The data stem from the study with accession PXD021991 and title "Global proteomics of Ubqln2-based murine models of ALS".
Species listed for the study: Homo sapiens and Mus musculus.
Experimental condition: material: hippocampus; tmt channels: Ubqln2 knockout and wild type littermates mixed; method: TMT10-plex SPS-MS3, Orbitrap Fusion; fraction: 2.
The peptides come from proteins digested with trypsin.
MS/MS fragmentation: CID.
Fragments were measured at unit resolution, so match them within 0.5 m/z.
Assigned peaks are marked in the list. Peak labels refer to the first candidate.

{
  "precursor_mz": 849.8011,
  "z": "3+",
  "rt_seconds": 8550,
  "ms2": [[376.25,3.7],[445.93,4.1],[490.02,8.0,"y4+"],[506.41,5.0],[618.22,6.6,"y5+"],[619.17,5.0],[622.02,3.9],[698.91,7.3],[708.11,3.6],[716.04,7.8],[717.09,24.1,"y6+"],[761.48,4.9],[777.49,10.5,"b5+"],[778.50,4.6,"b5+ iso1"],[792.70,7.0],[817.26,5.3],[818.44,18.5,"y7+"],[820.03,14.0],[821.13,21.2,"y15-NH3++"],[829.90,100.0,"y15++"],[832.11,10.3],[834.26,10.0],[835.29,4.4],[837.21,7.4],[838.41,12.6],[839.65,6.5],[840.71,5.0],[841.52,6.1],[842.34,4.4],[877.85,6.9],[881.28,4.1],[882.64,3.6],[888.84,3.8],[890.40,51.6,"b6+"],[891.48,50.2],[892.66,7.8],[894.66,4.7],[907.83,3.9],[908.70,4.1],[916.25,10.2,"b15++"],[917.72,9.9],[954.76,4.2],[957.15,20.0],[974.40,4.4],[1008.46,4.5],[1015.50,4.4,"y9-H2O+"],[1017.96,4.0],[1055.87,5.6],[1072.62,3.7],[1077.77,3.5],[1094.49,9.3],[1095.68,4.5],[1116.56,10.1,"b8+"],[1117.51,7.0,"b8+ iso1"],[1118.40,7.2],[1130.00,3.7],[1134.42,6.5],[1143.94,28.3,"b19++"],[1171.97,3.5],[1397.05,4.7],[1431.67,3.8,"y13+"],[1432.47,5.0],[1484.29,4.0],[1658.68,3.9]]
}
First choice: [+229.1629]-ITSFVIPEPSLTSQTVQEVSR - highly likely, 90%
PTMs: a TMT 6/10/11-plex tag on the N-terminus | Chemical formula: C110[13C]4H188N27[15N]O37 | Monoisotopic mass: 2546.3795 Da | Error: +0.8 ppm | Backbone bonds with an ion: 8 of 20 | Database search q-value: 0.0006 | Protein's organism: Mus musculus | Precursor neutral mass: 2546.381 Da